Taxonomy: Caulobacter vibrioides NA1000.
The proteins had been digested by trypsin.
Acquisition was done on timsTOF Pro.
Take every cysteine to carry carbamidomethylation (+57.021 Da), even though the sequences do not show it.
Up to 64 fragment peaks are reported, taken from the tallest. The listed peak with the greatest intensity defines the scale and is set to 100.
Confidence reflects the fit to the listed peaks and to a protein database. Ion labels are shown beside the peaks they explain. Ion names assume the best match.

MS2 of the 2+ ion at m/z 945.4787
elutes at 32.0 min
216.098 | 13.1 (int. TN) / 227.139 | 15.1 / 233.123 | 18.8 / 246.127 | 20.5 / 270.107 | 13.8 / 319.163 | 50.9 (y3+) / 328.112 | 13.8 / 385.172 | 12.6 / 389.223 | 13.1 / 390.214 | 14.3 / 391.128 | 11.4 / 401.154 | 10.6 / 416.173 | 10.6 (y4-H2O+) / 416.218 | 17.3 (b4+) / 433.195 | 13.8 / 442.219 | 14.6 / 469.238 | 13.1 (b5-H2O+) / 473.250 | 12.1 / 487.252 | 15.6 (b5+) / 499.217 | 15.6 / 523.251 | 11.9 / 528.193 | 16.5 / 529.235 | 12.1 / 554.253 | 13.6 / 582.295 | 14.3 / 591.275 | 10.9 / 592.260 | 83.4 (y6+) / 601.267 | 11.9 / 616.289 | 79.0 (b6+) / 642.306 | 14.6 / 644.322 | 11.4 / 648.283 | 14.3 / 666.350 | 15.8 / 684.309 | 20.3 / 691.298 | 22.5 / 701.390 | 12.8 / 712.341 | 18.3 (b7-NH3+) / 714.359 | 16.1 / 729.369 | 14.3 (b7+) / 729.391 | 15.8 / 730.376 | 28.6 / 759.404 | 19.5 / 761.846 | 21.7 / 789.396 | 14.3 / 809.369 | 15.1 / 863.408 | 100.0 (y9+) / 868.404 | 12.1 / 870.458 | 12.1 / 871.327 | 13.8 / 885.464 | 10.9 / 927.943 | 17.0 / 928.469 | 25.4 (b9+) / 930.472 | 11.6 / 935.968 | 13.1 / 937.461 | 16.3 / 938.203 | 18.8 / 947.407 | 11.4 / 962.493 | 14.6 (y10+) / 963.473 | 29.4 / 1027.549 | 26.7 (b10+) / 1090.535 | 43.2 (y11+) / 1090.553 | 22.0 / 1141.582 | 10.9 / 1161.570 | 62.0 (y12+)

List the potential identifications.
VTTNAEIAQVGTISAN[+0.9840]GDK
Assignment confidence: 90%
Could also be: none close

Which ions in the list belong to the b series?
b4, b5, b6, b7, b9 and b10.

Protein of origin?
Chaperonin GroEL (groEL, B8H163), residues 138 to 156.

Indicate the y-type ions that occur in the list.
y3, y6, y9, y10, y11 and y12.